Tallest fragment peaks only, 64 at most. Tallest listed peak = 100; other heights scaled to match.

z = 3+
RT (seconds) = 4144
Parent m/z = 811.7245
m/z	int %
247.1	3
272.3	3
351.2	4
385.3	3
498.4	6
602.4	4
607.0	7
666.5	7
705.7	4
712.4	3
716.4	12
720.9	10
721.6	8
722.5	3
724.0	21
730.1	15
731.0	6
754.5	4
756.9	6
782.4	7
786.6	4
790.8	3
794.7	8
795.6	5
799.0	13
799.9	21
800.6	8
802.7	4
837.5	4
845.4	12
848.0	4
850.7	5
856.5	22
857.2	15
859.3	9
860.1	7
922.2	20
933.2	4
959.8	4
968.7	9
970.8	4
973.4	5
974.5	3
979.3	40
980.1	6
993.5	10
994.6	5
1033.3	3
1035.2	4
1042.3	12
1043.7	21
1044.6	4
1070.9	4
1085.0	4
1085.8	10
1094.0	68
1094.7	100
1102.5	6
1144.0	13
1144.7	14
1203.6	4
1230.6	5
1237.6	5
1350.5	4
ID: FVTENMDRPIQEQEFAFGFK [0.99]
Modified residues: none; Formula: C111H161N27O33S; Matched intensity: 56%; Measured neutral mass: 2432.152 Da
Fragment assignments: y3 at 351.2; y4 at 498.4; y6 at 716.4; y7 at 845.4; y8 at 973.4; y9 at 1102.5; y10 at 1230.6; y12++ at 720.9; y13++ at 799.0; y14++ at 856.5; y15++ at 922.2; y16++ at 979.3; y17++ at 1043.7; y18++ at 1094.0; y18+++ at 730.1; b2 at 247.1; b7 at 837.5; b8 at 993.5; b10 at 1203.6; b10++ at 602.4; b11++ at 666.5; b13++ at 794.7; b14++ at 859.3; b15++ at 933.2; b16++ at 968.7; b17++ at 1042.3; y18-H2O+++ or y18-NH3+++ at 724.0; b19++ or y19++ at 1144.0; y8 13C at 974.5; b8 13C at 994.6

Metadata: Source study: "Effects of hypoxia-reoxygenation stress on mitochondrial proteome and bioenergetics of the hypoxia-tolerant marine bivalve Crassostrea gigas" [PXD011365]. The sample was taken from Magallana gigas. Recorded for this sample: material: gill mitochondria. Digestion: trypsin. Frag. method: CID. Fragment masses are of low resolution, good to about 0.5 m/z.